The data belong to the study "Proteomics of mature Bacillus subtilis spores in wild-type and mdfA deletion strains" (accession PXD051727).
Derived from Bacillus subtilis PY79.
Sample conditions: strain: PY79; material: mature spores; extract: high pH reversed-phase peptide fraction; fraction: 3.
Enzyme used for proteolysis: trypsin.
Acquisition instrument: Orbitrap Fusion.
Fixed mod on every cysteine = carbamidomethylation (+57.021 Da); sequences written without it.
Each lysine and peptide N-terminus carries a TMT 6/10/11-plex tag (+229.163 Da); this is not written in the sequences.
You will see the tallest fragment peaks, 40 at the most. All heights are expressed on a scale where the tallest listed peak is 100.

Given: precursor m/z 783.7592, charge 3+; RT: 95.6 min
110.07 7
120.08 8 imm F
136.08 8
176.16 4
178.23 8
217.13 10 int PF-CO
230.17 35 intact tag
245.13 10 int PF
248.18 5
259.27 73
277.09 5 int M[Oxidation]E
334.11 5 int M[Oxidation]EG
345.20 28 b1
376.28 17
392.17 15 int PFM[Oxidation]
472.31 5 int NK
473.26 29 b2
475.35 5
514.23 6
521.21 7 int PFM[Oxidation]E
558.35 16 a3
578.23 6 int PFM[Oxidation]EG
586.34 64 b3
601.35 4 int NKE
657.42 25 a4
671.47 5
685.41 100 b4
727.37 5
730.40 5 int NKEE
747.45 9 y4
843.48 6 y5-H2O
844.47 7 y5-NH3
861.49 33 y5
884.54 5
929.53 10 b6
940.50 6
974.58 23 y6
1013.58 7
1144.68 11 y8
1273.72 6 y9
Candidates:
1. DQLVPFM[Oxidation]EGLLNKEEI 90%
Modifications: oxidation on M7
Chemical formula: C100[13C]8H175N21[15N]2O32S
Monoisotopic mass: 2348.2703 Da
Error: -6.2 ppm
Share of listed intensity explained: 75%
Backbone bonds with an ion: 10 of 15
Neutral mass: 2348.256 Da